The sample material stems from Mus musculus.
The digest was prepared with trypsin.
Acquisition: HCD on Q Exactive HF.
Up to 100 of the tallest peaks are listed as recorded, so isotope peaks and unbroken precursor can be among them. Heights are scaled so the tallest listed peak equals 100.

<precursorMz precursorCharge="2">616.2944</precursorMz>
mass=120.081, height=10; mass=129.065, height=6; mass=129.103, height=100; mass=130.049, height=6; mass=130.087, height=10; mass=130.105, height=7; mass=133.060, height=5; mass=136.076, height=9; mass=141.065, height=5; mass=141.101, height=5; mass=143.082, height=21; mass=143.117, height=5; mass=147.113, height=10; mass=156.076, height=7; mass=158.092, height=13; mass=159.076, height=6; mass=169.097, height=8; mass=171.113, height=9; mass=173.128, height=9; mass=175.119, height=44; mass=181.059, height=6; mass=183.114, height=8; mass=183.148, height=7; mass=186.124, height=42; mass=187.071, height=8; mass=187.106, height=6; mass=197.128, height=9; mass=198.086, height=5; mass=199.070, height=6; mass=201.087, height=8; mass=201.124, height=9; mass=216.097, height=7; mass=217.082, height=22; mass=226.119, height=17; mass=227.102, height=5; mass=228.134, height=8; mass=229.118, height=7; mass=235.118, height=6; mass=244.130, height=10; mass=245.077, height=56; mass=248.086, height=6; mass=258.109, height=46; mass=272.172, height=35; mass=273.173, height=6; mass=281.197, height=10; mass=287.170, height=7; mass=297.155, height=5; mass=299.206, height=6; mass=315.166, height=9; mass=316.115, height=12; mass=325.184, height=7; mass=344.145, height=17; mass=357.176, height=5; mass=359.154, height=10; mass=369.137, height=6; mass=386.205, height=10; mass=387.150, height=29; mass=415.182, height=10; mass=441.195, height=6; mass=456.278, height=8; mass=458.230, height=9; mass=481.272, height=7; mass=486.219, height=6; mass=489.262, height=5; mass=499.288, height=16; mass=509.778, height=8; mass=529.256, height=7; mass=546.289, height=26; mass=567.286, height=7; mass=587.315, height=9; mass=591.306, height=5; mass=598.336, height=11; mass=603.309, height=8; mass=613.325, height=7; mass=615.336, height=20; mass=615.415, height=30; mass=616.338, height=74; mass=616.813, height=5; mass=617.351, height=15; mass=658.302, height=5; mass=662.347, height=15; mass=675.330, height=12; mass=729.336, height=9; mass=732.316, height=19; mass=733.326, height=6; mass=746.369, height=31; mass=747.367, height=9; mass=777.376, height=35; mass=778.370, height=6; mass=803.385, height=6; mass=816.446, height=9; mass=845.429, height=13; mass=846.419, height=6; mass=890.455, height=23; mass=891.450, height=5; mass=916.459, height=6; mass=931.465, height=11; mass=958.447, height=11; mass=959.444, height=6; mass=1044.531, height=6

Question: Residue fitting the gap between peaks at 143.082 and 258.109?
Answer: The peaks are 115.027 apart, matching aspartate (D) with residue mass 115.027.

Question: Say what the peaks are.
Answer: 143.082 b2, 248.086 y2, 258.109 b3, 297.155 internal EGK-H2O, 299.206 internal GKL, 315.166 internal EGK, 316.115 internal ADE, 344.145 y3-NH3, 357.176 internal VAEG, 359.154 a4, 369.137 b4-H2O, 386.205 internal AEGK, 387.150 b4, 415.182 internal ADEV, 486.219 b5, 489.262 y4, 529.256 y5-NH3, 546.289 y5, 658.302 y6-NH3, 675.330 y6, 729.336 y7-NH3, 746.369 y7, 747.367 y7 iso1, 845.429 y8

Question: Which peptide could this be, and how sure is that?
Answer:
* AADEVAEGKLND (99%)

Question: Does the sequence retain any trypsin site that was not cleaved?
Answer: 1 skipped, after K9.

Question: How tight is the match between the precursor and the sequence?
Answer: Computed m/z 616.2937, giving +1.2 ppm error.

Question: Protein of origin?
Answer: Fumarate hydratase, mitochondrial (Fh, P97807), residues 120 to 131.